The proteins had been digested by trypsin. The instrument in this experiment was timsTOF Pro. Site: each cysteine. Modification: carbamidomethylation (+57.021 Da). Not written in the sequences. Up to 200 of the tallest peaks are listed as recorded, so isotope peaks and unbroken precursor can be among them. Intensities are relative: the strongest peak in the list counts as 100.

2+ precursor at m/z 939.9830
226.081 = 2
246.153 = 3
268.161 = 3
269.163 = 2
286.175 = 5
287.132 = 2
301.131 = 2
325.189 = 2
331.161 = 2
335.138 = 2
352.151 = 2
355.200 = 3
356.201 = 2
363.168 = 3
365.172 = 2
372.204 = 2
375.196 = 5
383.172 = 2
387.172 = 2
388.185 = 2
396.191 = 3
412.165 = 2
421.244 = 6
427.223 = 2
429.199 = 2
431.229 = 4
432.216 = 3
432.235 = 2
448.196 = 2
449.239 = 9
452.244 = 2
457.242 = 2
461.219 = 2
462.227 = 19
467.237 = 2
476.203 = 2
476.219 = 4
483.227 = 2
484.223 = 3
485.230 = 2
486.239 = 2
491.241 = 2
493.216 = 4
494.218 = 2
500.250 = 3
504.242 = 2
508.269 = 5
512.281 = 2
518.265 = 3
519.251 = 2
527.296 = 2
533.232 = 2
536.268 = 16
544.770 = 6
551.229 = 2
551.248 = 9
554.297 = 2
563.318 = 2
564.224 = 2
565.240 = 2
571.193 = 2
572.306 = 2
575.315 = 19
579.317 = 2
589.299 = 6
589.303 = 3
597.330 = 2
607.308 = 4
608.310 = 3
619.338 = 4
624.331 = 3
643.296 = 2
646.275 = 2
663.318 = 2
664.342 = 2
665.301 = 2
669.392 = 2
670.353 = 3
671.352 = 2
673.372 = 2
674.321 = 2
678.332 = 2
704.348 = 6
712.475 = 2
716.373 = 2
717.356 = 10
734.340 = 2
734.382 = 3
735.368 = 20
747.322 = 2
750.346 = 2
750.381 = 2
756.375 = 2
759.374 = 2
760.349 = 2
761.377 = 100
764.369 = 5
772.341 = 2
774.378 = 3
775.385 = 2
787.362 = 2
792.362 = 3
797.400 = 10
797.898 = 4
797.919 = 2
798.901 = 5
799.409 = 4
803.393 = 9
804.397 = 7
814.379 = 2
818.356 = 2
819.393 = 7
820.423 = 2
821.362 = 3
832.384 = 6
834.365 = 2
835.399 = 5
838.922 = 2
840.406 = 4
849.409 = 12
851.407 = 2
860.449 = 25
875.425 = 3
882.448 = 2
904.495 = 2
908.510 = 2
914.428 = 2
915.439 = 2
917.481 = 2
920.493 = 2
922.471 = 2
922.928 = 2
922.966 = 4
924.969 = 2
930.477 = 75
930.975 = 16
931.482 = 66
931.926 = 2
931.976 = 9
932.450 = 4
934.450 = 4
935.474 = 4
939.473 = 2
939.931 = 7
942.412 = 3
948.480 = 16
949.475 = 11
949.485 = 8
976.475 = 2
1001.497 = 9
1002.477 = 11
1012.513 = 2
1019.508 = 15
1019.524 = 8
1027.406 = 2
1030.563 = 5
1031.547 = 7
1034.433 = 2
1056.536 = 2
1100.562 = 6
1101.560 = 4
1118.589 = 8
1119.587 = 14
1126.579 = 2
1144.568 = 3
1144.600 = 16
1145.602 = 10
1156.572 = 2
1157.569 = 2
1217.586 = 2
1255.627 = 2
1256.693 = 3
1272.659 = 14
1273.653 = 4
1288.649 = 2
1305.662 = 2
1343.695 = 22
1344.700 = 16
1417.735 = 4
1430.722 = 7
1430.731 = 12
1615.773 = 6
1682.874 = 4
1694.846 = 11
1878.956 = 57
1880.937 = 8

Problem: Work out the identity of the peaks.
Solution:
246.153: y2 +AR
375.196: y3 +E
462.227: y4 +S
575.315: y5 +L
704.348: y6 +E
761.377: y7 +G
860.449: y8 +V
1030.563: y10 +VA
1144.600: y11 +N
1272.659: y12 +Q
1343.695: y13 +A
1430.722: y14 +S
797.400: y15++ +Y
1694.846: y16 +T
286.175: b3 +AIT
449.239: b4 +Y
536.268: b5 +S
607.308: b6 +A
735.368: b7 +Q
849.409: b8 +N
948.480: b9 +V
1019.508: b10 +A
1118.589: b11 +V
1417.735: b14 +GEL
457.242: y9-H2O++
1126.579: y11-H2O
1255.627: y12-NH3
838.922: y16-H2O++
268.161: b3-H2O
431.229: b4-H2O
518.265: b5-H2O
589.299: b6-H2O
717.356: b7-H2O
832.384: b8-NH3
930.477: b9-H2O
1001.497: b10-H2O
1002.477: b10-NH3
1100.562: b11-H2O
1615.773: b16-H2O
421.244: a4
579.317: a6
1878.956: precursor
352.151: TYS internal
432.235: b4-H2O isotope
608.310: b6 isotope
797.898: y15++ isotope
931.482: b9-H2O isotope
949.475: b9 isotope
949.485: b9 isotope
1101.560: b11-H2O isotope
1145.602: y11 isotope
1273.653: y12 isotope
1344.700: y13 isotope

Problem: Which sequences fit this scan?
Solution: AITYSAQNVAVGELSEAR, 0.99

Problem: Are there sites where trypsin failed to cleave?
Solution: Zero missed sites.